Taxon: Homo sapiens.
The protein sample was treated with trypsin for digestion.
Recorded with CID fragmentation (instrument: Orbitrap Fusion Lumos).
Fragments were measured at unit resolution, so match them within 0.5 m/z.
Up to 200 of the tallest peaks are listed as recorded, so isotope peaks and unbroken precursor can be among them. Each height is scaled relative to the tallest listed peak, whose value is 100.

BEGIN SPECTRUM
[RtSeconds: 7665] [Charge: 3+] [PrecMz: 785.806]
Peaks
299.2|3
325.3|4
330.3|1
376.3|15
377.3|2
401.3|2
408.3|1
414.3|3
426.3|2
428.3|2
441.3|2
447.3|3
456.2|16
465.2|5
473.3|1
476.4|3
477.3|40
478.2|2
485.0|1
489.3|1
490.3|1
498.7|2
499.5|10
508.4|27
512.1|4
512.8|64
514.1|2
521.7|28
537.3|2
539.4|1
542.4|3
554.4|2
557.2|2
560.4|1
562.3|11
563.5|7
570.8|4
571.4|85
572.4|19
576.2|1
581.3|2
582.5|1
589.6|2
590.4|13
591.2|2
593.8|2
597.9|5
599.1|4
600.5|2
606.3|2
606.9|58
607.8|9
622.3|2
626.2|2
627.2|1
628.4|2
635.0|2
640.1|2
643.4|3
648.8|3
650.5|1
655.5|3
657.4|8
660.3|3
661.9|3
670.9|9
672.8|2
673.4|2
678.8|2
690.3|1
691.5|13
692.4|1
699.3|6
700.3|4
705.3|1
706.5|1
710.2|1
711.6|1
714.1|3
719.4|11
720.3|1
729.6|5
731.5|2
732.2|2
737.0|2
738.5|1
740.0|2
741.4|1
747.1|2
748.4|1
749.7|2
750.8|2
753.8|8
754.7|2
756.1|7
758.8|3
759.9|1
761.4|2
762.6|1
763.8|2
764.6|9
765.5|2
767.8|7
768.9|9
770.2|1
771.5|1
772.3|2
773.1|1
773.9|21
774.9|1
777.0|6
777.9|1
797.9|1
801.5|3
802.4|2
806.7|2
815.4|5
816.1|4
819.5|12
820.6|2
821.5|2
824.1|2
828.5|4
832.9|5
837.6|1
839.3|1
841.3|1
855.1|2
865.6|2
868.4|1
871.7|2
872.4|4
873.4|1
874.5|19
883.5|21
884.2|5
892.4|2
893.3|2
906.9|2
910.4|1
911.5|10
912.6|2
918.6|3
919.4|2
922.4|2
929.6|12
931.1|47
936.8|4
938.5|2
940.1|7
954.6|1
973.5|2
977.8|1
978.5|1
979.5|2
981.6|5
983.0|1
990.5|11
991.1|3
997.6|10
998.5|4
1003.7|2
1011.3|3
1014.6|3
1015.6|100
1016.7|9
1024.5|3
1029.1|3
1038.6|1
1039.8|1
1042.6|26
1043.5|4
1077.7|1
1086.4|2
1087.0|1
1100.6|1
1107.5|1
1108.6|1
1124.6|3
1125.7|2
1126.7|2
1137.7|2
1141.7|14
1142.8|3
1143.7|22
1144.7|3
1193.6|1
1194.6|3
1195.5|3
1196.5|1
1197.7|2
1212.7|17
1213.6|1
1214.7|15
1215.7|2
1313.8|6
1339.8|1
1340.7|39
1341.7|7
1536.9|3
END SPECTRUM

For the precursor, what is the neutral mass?
Subtract 1.00728 from the m/z and multiply the result by 3: 2354.396 Da.

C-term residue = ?
That is lysine (K).

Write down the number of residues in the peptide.
The peptide is 20 residues long.

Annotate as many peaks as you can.
376.3 -> y1, 377.3 -> y1 M+1, 414.3 -> b2, 477.3 -> y2, 478.2 -> y2 M+1, 508.4 -> y7^2+, 512.8 -> b10-H2O^2+, 521.7 -> b10^2+, 562.3 -> b11-H2O^2+, 571.4 -> b11^2+, 590.4 -> y3, 600.5 -> b4, 606.9 -> b12^2+, 657.4 -> b5 or y10^2+, 670.9 -> b13^2+, 691.5 -> y4, 692.4 -> y4 M+1, 714.1 -> y11^2+, 719.4 -> b14^2+, 764.6 -> y12^2+, 768.9 -> b15^2+, 801.5 -> y5-H2O, 819.5 -> y5, 820.6 -> y5 M+1, 821.5 -> y14^2+, 828.5 -> b8, 874.5 -> b17-H2O^2+, 883.5 -> b17^2+, 911.5 -> b9-H2O, 912.6 -> b9-H2O M+1, 918.6 -> y6, 929.6 -> b9, 931.1 -> b18-H2O^2+, 940.1 -> b18^2+, 990.5 -> b19^2+, 997.6 -> y7-H2O, 998.5 -> y7-H2O M+1, 1015.6 -> y7, 1016.7 -> y7 M+1, 1042.6 -> b10, 1043.5 -> b10 M+1, 1141.7 -> b11, 1142.8 -> b11 M+1, 1143.7 -> y8, 1144.7 -> y8 M+1, 1197.7 -> y9-NH3, 1212.7 -> b12, 1213.6 -> b12 M+1, 1214.7 -> y9, 1215.7 -> y9 M+1, 1313.8 -> y10, 1340.7 -> b13, 1341.7 -> b13 M+1, 1536.9 -> b15

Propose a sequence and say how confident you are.
[TMT6plex]-AIVSGGGGTIVAQPVQTLTK[TMT6plex]
How sure: firm, 99%
Competing matches: none

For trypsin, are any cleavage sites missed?
None present.

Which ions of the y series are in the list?
y1, y2, y3, y4, y5, y6, y7, y8, y9, y10, y11, y12 and y14.

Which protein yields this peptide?
YEATS domain-containing protein 2 (YEATS2, Q9ULM3), residues 700 to 719.

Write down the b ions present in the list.
b2, b4, b8, b9, b10, b11, b12, b13, b14, b15, b17, b18 and b19.